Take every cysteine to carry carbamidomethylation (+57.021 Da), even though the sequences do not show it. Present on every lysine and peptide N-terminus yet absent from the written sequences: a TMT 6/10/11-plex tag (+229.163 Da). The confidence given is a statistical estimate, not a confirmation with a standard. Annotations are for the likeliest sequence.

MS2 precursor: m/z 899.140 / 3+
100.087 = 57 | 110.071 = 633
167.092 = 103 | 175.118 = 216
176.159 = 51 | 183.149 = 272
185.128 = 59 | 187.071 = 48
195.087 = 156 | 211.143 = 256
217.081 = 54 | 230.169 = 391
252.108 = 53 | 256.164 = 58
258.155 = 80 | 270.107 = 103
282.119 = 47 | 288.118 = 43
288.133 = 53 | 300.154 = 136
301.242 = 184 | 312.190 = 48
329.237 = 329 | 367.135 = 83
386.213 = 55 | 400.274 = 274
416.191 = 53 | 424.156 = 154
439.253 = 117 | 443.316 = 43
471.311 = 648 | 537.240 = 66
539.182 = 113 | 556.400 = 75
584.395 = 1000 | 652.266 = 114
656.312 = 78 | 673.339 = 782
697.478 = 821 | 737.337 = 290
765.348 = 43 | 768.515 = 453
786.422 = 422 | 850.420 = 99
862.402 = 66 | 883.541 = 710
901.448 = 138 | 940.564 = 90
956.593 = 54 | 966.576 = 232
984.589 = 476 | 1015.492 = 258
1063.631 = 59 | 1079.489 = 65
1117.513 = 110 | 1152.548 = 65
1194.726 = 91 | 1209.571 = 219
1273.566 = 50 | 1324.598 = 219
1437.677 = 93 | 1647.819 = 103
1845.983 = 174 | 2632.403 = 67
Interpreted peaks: 175.118: y1; 737.337: y5; 850.420: y6; 1079.489: y8; 1273.566: y10; 329.237: b1; 400.274: b2; 471.311: b3; 584.395: b4; 697.478: b5; 768.515: b6; 883.541: b7; 984.589: b8; 1194.726: b10; 1845.983: b16; 258.155: y2-CH4SO; 386.213: y3-CH4SO; 673.339: y5-CH4SO; 786.422: y6-CH4SO; 901.448: y7-CH4SO; 1015.492: y8-CH4SO; 1152.548: y9-CH4SO; 1209.571: y10-CH4SO; 1324.598: y11-CH4SO; 1437.677: y12-CH4SO; 1647.819: y14-CH4SO; 966.576: b8-H2O; 1063.631: b9-H2O; 301.242: a1; 443.316: a3; 556.400: a4; 956.593: a8; 167.092: int(GH-CO); 183.149: int(PL-CO); 185.128: int(AI); 187.071: int(AD); 195.087: int(GH); 211.143: int(PL); 217.081: int(DT); 252.108: int(HN); 256.164: int(AAI); 270.107: int(ADT-H2O); 288.118: int(ADT); 288.133: int(PW[Trp->Kynurenin]); 300.154: int(LAD); 312.190: int(TPL); 367.135: int(HND); 416.191: int(PW[Trp->Kynurenin]Q); 424.156: int(DGHN); 439.253: int(PLID); 110.071: imm(H); 230.169: cleaved tag
Suggested sequence: VAAILADTPLIDGHNDIPW[Trp->Kynurenin]QM[Oxidation]R
Reliability: more likely than not, 70%
Could also be: VAAILADTPLIDGHNDIP[Oxidation]W[Trp->Kynurenin]QMR (less likely, 20%); none of these (less likely, 10%)
These differ only in where the modification sits.
Protein match: Dipeptidase (NEMVEDRAFT_v1g171453, A7SK00); Location: 42-63

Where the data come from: Sample: Nematostella vectensis. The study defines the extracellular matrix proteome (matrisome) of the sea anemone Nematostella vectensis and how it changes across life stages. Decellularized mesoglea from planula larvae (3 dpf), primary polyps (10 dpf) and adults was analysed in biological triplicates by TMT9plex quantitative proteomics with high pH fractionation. Experimental condition: material: decellularized mesoglea (extracellular matrix). Digestion was done with trypsin. Acquired on Q Exactive.